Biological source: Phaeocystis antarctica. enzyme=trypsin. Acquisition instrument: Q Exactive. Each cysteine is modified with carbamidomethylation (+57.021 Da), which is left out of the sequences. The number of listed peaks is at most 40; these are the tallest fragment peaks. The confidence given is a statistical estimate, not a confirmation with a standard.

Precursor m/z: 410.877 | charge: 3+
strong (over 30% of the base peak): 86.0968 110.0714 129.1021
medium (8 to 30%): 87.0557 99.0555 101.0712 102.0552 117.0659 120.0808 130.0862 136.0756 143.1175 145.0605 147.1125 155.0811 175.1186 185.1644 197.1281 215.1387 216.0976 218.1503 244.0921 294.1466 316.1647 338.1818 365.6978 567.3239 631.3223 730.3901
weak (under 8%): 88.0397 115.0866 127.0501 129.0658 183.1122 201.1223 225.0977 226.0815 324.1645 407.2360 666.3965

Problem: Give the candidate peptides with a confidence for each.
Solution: GSNELVSHIM(+15.99)K (99%)

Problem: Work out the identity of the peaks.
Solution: 86.0968 -> imm(L/I); 87.0557 -> imm(N); 102.0552 -> imm(E); 110.0714 -> imm(H); 117.0659 -> a2; 127.0501 -> b2-H2O; 129.1021 -> y1-H2O; 130.0862 -> y1-NH3; 145.0605 -> b2; 147.1125 -> y1; 216.0976 -> int(NE-CO); 225.0977 -> int(SH); 226.0815 -> int(NE-H2O); 244.0921 -> int(NE); 294.1466 -> y2; 316.1647 -> y5^2; 324.1645 -> int(VSH); 338.1818 -> int(SHI); 365.6978 -> y6^2; 407.2360 -> y3; 567.3239 -> y5-CH4SO; 631.3223 -> y5; 666.3965 -> y6-CH4SO; 730.3901 -> y6